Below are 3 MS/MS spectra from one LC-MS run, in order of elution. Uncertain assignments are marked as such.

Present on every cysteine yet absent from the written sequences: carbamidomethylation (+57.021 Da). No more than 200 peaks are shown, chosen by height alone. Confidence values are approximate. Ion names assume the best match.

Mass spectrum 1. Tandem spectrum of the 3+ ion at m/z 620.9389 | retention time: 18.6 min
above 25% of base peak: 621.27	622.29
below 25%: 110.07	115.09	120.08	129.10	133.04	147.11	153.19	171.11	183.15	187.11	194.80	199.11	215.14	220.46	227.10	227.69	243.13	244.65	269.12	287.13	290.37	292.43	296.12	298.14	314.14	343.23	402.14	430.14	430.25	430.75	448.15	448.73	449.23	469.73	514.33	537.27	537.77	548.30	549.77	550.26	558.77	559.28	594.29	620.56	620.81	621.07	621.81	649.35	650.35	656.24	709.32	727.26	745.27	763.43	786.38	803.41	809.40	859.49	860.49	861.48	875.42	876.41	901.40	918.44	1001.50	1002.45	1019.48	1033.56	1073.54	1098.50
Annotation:
147.11: y1 +K
343.23: y3 +PV
514.33: y4 +K(carb)
803.41: y6 +EC
918.44: y7 +D
1019.48: y8 +T
558.77: y9(2+) +P
594.29: y10(2+) +A
448.15: b4
745.27: b7 +PEA
129.10: y1-H2O
786.38: y6-NH3
901.40: y7-NH3
1002.45: y8-NH3
549.77: y9-H2O(2+)
550.26: y9-NH3(2+)
430.14: b4-H2O
656.24: b6-H2O
727.26: b7-H2O
296.12: int. PTD-H2O
298.14: int. PEA
314.14: int. PTD
133.04: imm C(cam)
Top candidate: EGTCPEAPTDECK(carb)PVK, probability 90%
Formula: C75H121N21O30S2
Protein: Serotransferrin (TF, P02787)
Residues the ladder does not order: E1-C4, P5-E6, E11-C12, P14-V15

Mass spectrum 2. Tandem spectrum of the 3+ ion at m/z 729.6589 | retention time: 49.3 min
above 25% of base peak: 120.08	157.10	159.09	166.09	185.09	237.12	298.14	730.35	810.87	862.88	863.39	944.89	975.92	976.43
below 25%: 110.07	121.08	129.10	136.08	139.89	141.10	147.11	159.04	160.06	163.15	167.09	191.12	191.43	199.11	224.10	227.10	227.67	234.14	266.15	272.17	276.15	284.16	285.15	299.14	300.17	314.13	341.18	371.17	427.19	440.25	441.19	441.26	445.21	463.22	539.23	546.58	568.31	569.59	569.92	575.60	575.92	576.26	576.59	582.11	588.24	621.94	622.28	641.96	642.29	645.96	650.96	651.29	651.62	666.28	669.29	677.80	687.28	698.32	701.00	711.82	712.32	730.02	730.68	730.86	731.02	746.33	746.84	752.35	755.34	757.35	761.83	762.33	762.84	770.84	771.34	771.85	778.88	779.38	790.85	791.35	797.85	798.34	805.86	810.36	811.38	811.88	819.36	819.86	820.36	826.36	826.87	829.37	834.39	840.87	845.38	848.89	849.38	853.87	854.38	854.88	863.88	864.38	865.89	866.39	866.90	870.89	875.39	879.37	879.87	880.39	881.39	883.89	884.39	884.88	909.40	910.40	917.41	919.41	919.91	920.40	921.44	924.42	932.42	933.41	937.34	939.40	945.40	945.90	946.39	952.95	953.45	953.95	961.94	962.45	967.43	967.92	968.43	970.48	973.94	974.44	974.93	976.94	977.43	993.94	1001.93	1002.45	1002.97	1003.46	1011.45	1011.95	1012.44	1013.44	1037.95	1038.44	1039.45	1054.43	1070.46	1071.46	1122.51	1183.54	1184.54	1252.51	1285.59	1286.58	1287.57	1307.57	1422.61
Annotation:
166.09: y1 +F
237.12: y2 +A
463.22: y4 +PE
880.39: y16(2+)
1001.93: y18(2+) +WG
185.09: b2 +SP
371.17: b3 +W
441.19: b8(2+)
1122.51: b11 +GAL
1285.59: b12 +Y
711.82: b13(2+) +H
755.34: b14(2+) +S
819.36: b15(2+) +Q
862.88: b16(2+) +S
975.92: b18(2+) +PE
1011.45: b19(2+) +A
445.21: y4-H2O
669.29: b6-H2O
746.33: b14-H2O(2+)
810.36: b15-H2O(2+)
853.87: b16-H2O(2+)
854.38: b16-NH3(2+)
1002.45: b19-H2O(2+)
157.10: a2
199.11: int. PE-CO
227.10: int. PE
298.14: int. PEA
314.13: int. SPE
110.07: imm H
120.08: imm F
136.08: imm Y
159.09: imm W
121.08: imm F isotope
167.09: y1 isotope
299.14: int. PEA isotope
712.32: b13(2+) isotope
819.86: b15(2+) isotope
820.36: b15(2+) 2nd isotope
854.88: b16-NH3(2+) isotope
863.39: b16(2+) isotope
976.43: b18(2+) isotope
976.94: b18(2+) 2nd isotope
1011.95: b19(2+) isotope
Top candidate: SPWGCVGHGALYHSQSPEAF, probability 99%
Formula: C98H135N27O29S
Protein: 2-oxoisovalerate dehydrogenase subunit beta, mitochondrial (BCKDHB, P21953)
Specificity: one end was not made by the enzyme
Residues the ladder does not order: S1-P2, C5-H8, G9-L11, P17-E18

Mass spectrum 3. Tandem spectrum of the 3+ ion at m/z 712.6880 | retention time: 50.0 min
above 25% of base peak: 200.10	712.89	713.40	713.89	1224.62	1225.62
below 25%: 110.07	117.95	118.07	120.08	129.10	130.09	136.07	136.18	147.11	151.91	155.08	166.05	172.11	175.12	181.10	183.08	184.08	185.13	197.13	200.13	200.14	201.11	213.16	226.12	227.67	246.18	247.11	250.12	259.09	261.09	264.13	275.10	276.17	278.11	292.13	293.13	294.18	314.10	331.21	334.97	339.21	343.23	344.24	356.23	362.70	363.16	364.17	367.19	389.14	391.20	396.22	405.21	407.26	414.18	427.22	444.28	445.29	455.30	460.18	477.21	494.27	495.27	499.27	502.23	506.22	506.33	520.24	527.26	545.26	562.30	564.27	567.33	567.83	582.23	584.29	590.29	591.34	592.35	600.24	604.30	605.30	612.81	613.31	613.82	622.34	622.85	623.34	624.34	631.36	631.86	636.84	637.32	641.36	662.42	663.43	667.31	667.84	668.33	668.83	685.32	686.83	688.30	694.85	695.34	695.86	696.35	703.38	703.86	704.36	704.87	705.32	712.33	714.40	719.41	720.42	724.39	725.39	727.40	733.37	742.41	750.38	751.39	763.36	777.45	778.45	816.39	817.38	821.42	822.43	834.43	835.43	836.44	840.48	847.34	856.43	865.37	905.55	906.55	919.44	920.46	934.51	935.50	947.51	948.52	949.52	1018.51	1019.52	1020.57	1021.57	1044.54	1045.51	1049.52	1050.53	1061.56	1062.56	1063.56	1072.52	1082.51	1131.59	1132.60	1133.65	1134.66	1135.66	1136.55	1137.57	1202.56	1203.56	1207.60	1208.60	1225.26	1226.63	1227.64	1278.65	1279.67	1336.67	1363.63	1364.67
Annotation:
175.12: y1 +R
331.21: y3 +GV
494.27: y4 +Y
622.34: y5 +Q
750.38: y6 +Q
821.42: y7 +A
934.51: y8 +L
1049.52: y9 +D
1136.55: y10 +S
185.13: b2 +LA
356.23: b3 +K(carb)
455.30: b4 +V
641.36: b6 +DA
742.41: b7 +T
1202.56: b11
733.37: y6-NH3
339.21: b3-NH3
624.34: b6-NH3
724.39: b7-H2O
725.39: b7-NH3
362.70: b7-H2O(2+)
427.22: b8-H2O(2+)
685.32: b13-NH3(2+)
136.07: imm Y
495.27: y4 isotope
623.34: y5 isotope
751.39: y6 isotope
822.43: y7 isotope
1050.53: y9 isotope
1203.56: b11 isotope
Top candidate: LAK(carb)VDATEESDLAQQYGVR, probability 30% / (carb)-LAKVDATEESDLAQQYGVR, probability 10%

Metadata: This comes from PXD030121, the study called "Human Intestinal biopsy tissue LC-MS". The sample material stems from Homo sapiens. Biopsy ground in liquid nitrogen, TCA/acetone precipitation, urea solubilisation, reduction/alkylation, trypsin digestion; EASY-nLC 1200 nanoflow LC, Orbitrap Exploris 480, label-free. The sample: material: colon biopsy tissue; clinical group: severe ulcerative colitis; treatment: none (no infliximab history). Cleavage enzyme: trypsin. Instrument: Orbitrap Exploris 480 (fragmentation by HCD).